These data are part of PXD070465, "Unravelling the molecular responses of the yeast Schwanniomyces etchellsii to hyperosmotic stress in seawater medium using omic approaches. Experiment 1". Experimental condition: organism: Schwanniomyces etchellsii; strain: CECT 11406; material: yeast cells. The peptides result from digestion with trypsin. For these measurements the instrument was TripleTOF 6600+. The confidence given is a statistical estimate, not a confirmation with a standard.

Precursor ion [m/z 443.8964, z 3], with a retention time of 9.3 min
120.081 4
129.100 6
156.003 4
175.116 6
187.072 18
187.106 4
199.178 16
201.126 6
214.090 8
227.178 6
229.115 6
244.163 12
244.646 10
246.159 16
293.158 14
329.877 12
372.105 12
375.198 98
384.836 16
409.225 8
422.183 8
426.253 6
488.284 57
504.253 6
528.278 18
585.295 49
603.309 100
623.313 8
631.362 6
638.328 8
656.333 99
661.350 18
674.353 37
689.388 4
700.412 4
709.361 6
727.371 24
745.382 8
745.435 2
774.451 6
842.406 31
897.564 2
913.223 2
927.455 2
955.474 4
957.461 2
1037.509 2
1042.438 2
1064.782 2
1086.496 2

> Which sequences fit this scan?
KGINDGAADIEAR (prob. 0.99)

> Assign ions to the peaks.
mz,ion
175.116,y1
187.072,int(AD)
244.646,y4++
246.159,y2
293.158,b6++
375.198,y3
488.284,y4
528.278,b5
585.295,b6
603.309,y5
638.328,b7-H2O
656.333,b7
674.353,y6
709.361,b8-H2O
727.371,b8
745.382,y7
842.406,b9
955.474,b10

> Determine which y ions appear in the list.
y1, y2, y3, y4, y5, y6 and y7.